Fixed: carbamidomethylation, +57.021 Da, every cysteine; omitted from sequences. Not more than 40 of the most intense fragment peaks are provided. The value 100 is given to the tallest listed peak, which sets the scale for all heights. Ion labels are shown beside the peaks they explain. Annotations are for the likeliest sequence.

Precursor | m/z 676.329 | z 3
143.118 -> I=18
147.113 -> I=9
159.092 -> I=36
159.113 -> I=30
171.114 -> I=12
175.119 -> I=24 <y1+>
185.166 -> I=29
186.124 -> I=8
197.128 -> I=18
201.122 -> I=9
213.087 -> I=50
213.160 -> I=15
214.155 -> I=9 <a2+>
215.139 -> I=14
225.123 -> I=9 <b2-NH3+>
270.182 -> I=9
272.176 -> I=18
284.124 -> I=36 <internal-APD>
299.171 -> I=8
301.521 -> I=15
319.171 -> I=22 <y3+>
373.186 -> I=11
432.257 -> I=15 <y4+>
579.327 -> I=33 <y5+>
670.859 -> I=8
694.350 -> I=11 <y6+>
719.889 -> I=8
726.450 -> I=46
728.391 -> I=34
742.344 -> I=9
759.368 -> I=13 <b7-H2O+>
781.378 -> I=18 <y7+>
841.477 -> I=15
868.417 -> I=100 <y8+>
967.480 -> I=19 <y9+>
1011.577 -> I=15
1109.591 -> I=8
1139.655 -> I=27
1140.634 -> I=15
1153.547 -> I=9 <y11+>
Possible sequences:
  QIDFTTAPDAVSSDFIGSR - very high
Mods: none | Formula: C88H135N23O32 | Share of listed intensity explained: 39% | Bond coverage: 9 of 18 | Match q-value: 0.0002 | Source protein: Glyceraldehyde-3-phosphate dehydrogenase (OGH68_33080, A0ABY6IJC7) | Position in protein: 410-428 | Taxon: Streptomyces peucetius | Precursor neutral mass: 2025.965 Da | Residues whose order the peaks leave open: Q1-P8, D9-A10, G17-S18

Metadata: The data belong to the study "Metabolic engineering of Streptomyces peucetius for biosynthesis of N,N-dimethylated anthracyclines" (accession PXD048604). The sample under study is from Streptomyces peucetius subsp. caesius. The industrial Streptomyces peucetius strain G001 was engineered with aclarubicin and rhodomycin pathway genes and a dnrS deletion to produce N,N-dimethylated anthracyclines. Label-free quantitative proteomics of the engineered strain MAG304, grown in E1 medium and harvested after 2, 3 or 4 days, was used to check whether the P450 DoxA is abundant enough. Protease used: trypsin. Mass spectrometer Q Exactive HF, fragmentation HCD.